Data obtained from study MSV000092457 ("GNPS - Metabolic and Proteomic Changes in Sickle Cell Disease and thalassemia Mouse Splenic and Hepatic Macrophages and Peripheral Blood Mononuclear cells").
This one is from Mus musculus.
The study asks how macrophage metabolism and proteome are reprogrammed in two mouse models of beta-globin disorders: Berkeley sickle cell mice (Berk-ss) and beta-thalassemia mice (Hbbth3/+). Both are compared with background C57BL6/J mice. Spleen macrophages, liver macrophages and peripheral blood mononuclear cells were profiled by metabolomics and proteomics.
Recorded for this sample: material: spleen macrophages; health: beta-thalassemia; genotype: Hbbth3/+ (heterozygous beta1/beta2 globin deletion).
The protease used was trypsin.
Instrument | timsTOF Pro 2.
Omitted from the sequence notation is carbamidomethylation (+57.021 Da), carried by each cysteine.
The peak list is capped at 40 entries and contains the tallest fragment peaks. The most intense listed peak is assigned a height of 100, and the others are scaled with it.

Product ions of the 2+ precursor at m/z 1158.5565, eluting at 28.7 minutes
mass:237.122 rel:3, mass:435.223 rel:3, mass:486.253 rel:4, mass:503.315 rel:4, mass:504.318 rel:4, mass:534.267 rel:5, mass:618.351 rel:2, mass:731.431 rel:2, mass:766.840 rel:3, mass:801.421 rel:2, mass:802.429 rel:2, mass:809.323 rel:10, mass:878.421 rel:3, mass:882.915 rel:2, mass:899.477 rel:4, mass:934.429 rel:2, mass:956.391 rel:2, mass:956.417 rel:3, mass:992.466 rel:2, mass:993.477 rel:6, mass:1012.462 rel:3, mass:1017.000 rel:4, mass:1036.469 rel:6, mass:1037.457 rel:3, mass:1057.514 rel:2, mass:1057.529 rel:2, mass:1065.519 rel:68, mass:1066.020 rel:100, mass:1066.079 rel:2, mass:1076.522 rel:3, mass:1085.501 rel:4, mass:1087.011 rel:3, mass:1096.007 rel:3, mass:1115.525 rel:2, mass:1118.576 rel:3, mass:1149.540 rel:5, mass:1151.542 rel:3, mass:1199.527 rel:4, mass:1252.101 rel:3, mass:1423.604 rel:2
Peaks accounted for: 1066.020 [y(17) 2+ isotope], 1065.519 [y(17) 2+], 809.323 [b(7)], 534.267 [b(5)], 1149.540 [precursor-H2O 2+], 1017.000 [y(16) 2+], 1085.501 [b(18) 2+], 503.315 [y(4)], 486.253 [internal LDKE], 1118.576 [y(9)], 618.351 [y(5)], 882.915 [y(14)-H2O 2+], 956.391 [b(8)], 731.431 [y(6)]
Best hit: ADPHLCDFLESHYLDKEVK, 0.99
Chemical formula: C103H154N26O33S
Calculated mass: 2315.0892 Da
Backbone bonds with an ion: 10 of 18
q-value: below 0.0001
Residues the ladder does not order: A1-D2, H4-L5, C6-D7, L9-E10, S11-Y13, K16-V18